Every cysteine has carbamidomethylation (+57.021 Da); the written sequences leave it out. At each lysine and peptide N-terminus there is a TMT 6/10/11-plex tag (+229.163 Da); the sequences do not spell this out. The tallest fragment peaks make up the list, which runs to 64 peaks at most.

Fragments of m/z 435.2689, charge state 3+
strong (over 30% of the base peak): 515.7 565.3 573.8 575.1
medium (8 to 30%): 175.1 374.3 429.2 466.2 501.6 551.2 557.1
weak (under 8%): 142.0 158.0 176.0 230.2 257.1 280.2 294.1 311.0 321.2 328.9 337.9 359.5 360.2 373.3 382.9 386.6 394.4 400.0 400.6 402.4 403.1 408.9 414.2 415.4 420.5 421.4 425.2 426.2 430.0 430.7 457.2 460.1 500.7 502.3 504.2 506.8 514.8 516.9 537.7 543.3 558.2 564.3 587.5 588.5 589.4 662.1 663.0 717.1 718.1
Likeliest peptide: KCPSVVR - 0.99
Molecular formula: C51[13C]8H104N14[15N]2O14S
Theoretical neutral mass: 1302.7848 Da
Mass error: +0.1 ppm
Precursor neutral mass: 1302.785 Da
Stretches of unproven order: P3-S4
Peak annotations:
158.0: y1-NH3
175.1: y1
374.3: b2(2+)
429.2: p-H2O(3+)
466.2: b4(2+)
515.7: b5(2+)
557.1: y5 or b6-NH3(2+)
565.3: b6(2+)
587.5: b1
588.5: b1 13C

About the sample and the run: Material from Mus musculus was analysed. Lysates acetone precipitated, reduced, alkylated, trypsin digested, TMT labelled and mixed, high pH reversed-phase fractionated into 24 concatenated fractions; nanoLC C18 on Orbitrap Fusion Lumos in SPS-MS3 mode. Digestion was done with trypsin. Acquired with CID fragmentation. MS2 resolution: low (0.5 m/z tolerance).